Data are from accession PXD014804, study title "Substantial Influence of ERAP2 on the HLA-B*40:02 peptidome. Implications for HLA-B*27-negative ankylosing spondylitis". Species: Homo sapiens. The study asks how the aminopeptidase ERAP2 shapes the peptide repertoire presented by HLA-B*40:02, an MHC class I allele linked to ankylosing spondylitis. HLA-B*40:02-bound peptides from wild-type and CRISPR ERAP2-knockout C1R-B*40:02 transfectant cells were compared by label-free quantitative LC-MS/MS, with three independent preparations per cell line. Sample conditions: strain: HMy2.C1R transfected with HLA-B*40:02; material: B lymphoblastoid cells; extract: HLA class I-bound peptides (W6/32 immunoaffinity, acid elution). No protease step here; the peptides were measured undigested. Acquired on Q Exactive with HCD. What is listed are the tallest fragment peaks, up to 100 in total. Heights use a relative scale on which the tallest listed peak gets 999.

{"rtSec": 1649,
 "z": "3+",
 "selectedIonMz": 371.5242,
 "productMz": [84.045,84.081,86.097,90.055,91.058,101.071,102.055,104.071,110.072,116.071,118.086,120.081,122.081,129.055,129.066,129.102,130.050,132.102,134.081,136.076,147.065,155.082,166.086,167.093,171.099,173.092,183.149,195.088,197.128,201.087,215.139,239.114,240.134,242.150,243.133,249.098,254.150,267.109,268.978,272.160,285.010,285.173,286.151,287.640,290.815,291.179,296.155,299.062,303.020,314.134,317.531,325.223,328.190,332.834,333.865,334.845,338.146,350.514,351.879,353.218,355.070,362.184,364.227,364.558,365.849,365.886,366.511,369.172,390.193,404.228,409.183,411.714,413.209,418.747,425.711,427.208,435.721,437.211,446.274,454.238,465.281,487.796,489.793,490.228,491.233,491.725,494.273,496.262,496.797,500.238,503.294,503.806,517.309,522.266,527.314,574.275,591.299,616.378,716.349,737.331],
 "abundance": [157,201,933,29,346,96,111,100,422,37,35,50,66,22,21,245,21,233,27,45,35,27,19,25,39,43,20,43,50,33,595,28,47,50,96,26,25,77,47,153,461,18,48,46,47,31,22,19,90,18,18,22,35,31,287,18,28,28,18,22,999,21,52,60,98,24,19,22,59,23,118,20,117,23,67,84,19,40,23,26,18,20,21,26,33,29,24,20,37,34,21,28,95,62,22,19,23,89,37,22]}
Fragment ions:
| m/z | ion |
|---|---|
| 84.05 | immonium E-H2O |
| 86.10 | immonium L/I |
| 101.07 | immonium Q |
| 102.06 | immonium E |
| 110.07 | immonium H |
| 132.10 | y(1) |
| 239.11 | a(2) |
| 242.15 | y(2)-H2O |
| 243.13 | y(2)-NH3 |
| 249.10 | b(2)-H2O |
| 267.11 | b(2) |
| 287.64 | y(5)-NH3++ |
| 296.16 | y(5)++ |
| 338.15 | b(3) |
| 365.85 | precursor-NH3+++ |
| 409.18 | b(4) |
| 427.21 | b(8)++ |
| 437.21 | y(4)-NH3 |
| 454.24 | y(4) |
| 491.23 | b(9)++ |
| 494.27 | a(5) |
| 522.27 | b(5) |
| 574.28 | y(5)-NH3 |
| 591.30 | y(5) |
| 716.35 | b(7) |
Interpretation: HEAAIHGHQL 99%
Modified residues: none
Monoisotopic mass: 1111.5523 Da
Mass error: -1.4 ppm
Matched intensity: 34%
Backbone bonds with an ion: 8 of 9
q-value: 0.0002
Protein: Ankyrin repeat and SOCS box protein 9 (ASB9, Q96DX5)
Protein positions: 41-50
Measured neutral mass: 1111.551 Da